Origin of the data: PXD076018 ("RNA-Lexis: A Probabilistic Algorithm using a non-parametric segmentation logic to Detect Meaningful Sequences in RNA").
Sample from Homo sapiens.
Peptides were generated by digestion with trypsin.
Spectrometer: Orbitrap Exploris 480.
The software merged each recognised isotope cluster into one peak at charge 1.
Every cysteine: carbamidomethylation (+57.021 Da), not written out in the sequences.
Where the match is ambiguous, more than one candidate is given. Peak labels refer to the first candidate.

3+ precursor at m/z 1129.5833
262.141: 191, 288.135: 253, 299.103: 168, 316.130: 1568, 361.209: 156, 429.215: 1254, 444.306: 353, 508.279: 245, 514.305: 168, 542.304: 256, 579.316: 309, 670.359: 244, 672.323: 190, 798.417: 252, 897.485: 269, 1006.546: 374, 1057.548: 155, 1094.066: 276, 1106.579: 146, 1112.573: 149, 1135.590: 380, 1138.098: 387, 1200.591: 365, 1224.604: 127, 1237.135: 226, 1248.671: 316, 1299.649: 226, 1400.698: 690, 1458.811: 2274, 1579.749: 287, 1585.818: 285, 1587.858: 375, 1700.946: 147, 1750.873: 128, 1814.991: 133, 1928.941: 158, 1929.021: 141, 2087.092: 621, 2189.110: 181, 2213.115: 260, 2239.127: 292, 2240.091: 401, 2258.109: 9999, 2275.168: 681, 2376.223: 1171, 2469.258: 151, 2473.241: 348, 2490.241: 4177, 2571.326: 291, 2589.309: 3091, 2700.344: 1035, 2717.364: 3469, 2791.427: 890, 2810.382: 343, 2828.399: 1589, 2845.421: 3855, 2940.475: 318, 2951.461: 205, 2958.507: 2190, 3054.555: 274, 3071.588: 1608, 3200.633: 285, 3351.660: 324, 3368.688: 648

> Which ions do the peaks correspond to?
| m/z | ion |
|---|---|
| 444.306 | y3 +LRR |
| 1006.546 | y8 |
| 1135.590 | y9 +E |
| 1248.671 | y10 +L |
| 1458.811 | y12 +PL |
| 1587.858 | y13 +E |
| 1700.946 | y14 +L |
| 1814.991 | y15 +N |
| 1929.021 | y16 +N |
| 2087.092 | y18 +GT |
| 2275.168 | y20 +ST |
| 1138.098 | y20++ |
| 2376.223 | y21 +T |
| 2490.241 | y22 +N |
| 2589.309 | y23 +V |
| 2717.364 | y24 +Q |
| 2845.421 | y25 +Q |
| 2958.507 | y26 +L |
| 3071.588 | y27 +L |
| 3200.633 | y28 +E |
| 316.130 | b2 +WE |
| 429.215 | b3 +L |
| 542.304 | b4 +L |
| 670.359 | b5 +Q |
| 798.417 | b6 +Q |
| 897.485 | b7 +V |
| 1112.573 | b9 +NT |
| 1928.941 | b17 |
| 2828.399 | b25 |
| 2473.241 | y22-NH3 |
| 1237.135 | y22-NH3++ |
| 2571.326 | y23-H2O |
| 2700.344 | y24-NH3 |
| 3054.555 | y27-NH3 |
| 2810.382 | b25-H2O |
| 288.135 | a2 |
| 514.305 | a4 |

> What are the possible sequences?
WELLQQVNTSTGTNNLEPLLENYIGDLRR
P(correct): 99%
Next best: n/a

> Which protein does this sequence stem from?
Keratin, type II cytoskeletal 1b (KRT77, Q7Z794), residues 196 to 224.

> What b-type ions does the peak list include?
b2, b3, b4, b5, b6, b7, b9, b17 and b25.

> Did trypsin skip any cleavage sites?
Missed cleavages: 1; C-terminal to R28.